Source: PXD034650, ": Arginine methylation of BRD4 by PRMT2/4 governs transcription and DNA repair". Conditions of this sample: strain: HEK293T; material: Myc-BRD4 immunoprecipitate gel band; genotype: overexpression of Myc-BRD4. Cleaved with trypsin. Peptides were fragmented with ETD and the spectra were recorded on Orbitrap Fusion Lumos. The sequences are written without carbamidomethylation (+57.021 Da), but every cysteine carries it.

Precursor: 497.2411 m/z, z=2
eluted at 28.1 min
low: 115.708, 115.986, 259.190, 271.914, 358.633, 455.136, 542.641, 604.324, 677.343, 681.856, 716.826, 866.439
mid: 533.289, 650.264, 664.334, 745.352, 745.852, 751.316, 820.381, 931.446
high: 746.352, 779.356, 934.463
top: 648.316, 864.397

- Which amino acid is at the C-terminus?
  Lysine, i.e. K.

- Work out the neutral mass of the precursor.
  By the relation M = (m/z − 1.00728) × 2, M is 992.468 Da.

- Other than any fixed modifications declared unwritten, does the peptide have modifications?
  Negative.

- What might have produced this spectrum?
  TPMDMGTIK [near certain, 99%]

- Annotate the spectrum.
  533.29 [z5]; 648.32 [z6]; 650.26 [c6]; 664.33 [y6]; 751.32 [c7]; 779.36 [z7]; 864.40 [c8]

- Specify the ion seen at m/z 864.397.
  The identity of the m/z 864.397 peak is c8: the first 8 residues (TPMDMGTI), charge 1+.

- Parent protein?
  Bromodomain-containing protein 4 (BRD4, O60885), residues 103 to 111.

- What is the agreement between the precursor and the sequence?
  Referenced to the computed m/z of 497.2408, the error is +0.6 ppm.

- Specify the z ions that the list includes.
  z5, z6 and z7.